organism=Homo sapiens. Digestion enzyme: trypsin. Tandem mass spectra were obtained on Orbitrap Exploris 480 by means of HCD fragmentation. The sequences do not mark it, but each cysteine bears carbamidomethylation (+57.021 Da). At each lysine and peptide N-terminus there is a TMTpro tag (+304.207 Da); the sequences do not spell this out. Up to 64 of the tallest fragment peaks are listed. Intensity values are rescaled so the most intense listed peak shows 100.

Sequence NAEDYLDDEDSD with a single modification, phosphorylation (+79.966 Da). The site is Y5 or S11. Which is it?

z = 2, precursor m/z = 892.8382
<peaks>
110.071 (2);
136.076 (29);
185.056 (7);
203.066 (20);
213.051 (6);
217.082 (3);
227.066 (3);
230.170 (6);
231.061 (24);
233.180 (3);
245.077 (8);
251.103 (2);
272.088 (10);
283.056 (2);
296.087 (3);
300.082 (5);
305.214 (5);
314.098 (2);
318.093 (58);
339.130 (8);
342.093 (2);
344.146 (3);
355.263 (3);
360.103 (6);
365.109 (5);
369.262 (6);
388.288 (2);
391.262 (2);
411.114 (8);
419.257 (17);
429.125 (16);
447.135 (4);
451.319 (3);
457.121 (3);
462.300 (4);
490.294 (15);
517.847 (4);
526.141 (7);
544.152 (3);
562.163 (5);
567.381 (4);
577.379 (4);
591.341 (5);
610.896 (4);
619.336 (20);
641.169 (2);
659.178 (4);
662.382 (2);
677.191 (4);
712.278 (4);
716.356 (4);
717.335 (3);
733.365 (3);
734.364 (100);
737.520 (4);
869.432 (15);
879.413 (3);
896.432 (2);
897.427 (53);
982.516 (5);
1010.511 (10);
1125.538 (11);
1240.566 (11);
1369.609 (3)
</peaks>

S11 is the modified position, so the peptide reads NAEDYLDDEDS[+79.9663]D. A modification at S11 accounts for b5 at 897.427, b7 at 1125.538 and b8 at 1240.566, whereas one at Y5 does not.

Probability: 99%
Annotation:
- 136.076: imm(Y)
- 203.066: y2-H3PO4
- 217.082: ED-CO internal
- 227.066: ED-H2O internal
- 231.061: DD internal
- 245.077: ED internal
- 305.214: cleaved tag
- 318.093: y3-H3PO4
- 342.093: DDE-H2O internal
- 344.146: LDD internal
- 360.103: DDE internal
- 391.262: a1
- 419.257: b1
- 447.135: y4-H3PO4
- 462.300: a2
- 490.294: b2
- 562.163: y5-H3PO4
- 591.341: a3
- 619.336: b3
- 677.191: y6-H3PO4
- 716.356: b4-H2O
- 717.335: b4-NH3
- 734.364: b4
- 869.432: a5
- 879.413: b5-H2O
- 897.427: b5
- 982.516: a6
- 1010.511: b6
- 1125.538: b7
- 1240.566: b8
- 1369.609: b9